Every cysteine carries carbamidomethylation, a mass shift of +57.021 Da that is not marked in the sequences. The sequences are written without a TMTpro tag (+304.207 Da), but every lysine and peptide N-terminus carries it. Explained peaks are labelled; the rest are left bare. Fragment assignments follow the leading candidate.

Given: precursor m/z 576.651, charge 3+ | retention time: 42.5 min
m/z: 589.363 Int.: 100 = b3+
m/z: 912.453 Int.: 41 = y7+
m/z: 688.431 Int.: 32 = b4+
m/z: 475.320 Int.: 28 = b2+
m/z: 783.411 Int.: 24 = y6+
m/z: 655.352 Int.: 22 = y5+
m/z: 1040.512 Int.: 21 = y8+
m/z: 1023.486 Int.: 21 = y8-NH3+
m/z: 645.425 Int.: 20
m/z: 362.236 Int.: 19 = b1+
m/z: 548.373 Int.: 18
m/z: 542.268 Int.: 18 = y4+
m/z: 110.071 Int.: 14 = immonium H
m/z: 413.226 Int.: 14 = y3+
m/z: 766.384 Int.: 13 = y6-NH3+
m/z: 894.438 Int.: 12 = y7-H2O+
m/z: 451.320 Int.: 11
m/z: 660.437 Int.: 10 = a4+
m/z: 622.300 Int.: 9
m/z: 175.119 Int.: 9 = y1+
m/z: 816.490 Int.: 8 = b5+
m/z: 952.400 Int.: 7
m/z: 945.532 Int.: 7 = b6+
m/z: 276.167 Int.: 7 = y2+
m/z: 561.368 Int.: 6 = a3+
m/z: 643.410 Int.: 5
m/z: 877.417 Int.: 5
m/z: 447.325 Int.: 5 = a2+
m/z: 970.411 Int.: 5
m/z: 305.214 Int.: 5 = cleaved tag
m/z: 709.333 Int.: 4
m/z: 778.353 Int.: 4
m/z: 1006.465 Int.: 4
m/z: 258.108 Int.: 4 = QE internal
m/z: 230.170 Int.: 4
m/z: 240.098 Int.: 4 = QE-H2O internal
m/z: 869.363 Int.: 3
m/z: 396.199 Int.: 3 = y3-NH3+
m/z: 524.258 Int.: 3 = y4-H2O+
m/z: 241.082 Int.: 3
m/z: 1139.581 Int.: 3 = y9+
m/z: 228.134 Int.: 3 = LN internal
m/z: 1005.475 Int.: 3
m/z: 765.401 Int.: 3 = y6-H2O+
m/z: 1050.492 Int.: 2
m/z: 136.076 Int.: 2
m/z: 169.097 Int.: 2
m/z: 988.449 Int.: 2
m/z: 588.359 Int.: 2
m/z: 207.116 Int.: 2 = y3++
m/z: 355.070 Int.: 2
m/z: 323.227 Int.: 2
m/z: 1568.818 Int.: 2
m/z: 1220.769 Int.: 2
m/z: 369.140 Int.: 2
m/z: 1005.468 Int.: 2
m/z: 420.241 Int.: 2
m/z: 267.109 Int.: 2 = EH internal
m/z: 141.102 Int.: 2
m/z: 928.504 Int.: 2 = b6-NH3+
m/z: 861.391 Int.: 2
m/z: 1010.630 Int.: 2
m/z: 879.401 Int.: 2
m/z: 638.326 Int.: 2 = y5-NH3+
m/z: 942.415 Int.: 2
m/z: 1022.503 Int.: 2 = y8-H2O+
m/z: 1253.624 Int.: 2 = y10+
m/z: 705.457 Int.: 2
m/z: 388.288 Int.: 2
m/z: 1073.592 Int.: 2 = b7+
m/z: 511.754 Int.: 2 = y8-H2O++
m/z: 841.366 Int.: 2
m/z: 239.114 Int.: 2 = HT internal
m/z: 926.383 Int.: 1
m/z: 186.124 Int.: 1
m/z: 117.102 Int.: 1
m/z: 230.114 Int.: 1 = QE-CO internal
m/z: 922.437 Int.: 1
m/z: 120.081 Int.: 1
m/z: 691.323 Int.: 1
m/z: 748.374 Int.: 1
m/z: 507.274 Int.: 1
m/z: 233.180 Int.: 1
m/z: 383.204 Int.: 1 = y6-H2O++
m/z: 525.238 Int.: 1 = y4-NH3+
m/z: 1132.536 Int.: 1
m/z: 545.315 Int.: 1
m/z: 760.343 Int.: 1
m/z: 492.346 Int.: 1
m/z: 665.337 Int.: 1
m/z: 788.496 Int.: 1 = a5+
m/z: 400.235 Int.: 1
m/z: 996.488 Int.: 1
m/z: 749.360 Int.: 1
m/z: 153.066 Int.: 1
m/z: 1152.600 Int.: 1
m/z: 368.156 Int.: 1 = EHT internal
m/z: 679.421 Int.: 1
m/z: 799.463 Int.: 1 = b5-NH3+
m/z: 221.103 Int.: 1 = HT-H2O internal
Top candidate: GLNVQEQLEHTR
Confidence: 0.99
PTMs: only the fixed ones | Formula: C67[13C]7H123N21[15N]2O24 | Monoisotopic mass: 1726.9287 Da | Intensity explained: 74% | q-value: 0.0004 | Protein's organism: Rattus norvegicus | Observed mass: 1726.931 Da | Residues the ladder does not order: none

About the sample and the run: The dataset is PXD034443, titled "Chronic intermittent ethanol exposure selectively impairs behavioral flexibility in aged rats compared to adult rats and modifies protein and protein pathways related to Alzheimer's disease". Taxon: Rattus norvegicus. Sample details: material: hippocampus; time: young adult (8 weeks old at start); tmt mix: ethanol gavage and water gavage rats; fraction: 19. Enzyme: trypsin. Acquisition instrument: Q Exactive HF.